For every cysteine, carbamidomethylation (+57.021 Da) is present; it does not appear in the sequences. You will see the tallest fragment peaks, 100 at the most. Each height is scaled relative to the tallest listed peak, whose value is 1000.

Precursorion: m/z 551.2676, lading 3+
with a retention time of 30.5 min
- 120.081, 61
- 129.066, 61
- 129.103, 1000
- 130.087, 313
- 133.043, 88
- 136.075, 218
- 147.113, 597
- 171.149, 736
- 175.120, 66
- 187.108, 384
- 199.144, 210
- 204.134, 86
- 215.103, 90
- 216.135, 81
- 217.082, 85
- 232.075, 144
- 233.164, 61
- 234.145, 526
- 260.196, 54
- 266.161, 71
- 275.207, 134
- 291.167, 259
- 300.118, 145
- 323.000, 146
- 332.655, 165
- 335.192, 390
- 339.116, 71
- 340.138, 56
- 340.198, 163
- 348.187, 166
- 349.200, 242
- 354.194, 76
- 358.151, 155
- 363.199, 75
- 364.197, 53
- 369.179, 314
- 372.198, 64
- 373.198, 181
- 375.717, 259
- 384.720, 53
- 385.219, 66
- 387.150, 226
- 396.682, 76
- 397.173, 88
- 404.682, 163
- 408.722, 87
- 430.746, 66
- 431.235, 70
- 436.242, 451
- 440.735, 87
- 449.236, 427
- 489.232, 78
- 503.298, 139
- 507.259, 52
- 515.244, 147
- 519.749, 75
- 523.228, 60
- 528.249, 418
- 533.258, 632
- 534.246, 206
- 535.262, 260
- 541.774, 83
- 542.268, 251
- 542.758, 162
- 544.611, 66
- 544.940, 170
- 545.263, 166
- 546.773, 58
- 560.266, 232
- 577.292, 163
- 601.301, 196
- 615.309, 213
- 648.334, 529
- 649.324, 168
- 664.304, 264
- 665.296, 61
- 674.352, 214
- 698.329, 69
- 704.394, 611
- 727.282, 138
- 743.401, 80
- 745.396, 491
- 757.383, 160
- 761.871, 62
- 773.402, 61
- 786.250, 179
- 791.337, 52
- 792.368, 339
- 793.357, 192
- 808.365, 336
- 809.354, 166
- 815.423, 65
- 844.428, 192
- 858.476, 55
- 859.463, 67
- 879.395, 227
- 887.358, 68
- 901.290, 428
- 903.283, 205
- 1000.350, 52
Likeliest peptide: EKRDLMACAQTGSGK
Reliability: secure, 99%
Modifications: only the fixed ones
Explained intensity: 29%
Bond coverage: 10 of 14
Fragment annotation: 129.103 [y1-H2O], 130.087 [y1-NH3], 133.043 [immonium C(cam)], 147.113 [y1], 187.108 [y2-NH3], 204.134 [y2], 291.167 [y3], 348.187 [y4], 385.219 [int(RDL)], 404.682 [y8++], 449.236 [y5], 545.263 [parent-H2O+++], 560.266 [y6-NH3], 577.292 [y6], 648.334 [y7], 761.871 [y14++], 773.402 [b6], 791.337 [y8-NH3], 808.365 [y8], 844.428 [b7], 879.395 [y9]

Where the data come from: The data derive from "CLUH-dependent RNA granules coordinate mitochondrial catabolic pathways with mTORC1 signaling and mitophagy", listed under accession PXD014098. The sample originates from Mus musculus. Conditions of this sample: material: primary hepatocytes; genotype: liver-specific Cluh knockout. The digesting enzyme was trypsin. Instrument = Q Exactive; fragmentation = HCD.